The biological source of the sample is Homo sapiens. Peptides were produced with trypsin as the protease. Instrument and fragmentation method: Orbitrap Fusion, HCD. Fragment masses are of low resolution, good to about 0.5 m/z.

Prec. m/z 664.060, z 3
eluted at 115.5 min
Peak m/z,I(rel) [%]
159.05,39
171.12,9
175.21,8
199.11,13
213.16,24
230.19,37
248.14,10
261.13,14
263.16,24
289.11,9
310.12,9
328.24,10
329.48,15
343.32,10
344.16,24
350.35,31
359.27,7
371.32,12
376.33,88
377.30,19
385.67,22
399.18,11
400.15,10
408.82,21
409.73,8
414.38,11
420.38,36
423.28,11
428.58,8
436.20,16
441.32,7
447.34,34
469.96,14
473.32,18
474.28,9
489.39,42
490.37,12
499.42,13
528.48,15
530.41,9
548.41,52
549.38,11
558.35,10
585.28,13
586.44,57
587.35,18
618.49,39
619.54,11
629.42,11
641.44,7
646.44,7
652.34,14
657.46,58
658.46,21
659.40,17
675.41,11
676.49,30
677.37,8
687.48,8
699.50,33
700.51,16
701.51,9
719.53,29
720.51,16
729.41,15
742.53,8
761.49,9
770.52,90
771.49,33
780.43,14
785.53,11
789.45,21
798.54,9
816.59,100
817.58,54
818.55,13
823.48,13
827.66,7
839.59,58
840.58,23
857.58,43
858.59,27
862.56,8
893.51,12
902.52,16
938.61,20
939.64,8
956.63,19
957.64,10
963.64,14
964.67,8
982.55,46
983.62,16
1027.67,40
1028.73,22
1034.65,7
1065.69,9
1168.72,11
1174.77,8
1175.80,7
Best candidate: (tmt)-ENILASVAFPTEIK(tmt)
Est. probability: 0.99
Monoisotopic mass: 1989.1552 Da
Matched intensity: 49%
Cleavages seen: 13 of 13
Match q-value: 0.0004
Protein match: UPF0415 protein C7orf25 (C7orf25, Q9BPX7)
Position in protein: 228-241
Species: Homo sapiens
Order not fixed by the main ion series: none
Fragment assignments:
- 359.27: b1
- 376.33: y1
- 377.30: y1+i
- 408.82: y5^2
- 469.96: b7-H2O^2
- 473.32: b2
- 489.39: y2
- 490.37: y2+i
- 586.44: b3
- 587.35: b3+i
- 618.49: y3
- 619.54: y3+i
- 646.44: y10^2
- 699.50: b4
- 700.51: b4+i
- 719.53: y4
- 720.51: y4+i
- 742.53: a5 or b12-H2O^2
- 770.52: b5
- 771.49: b5+i
- 798.54: y5-H2O
- 816.59: y5
- 817.58: y5+i
- 839.59: b6-H2O
- 857.58: b6
- 858.59: b6+i
- 938.61: b7-H2O
- 956.63: b7
- 957.64: b7+i
- 963.64: y6
- 964.67: y6+i
- 1027.67: b8
- 1028.73: b8+i
- 1034.65: y7
- 1174.77: b9
- 1175.80: b9+i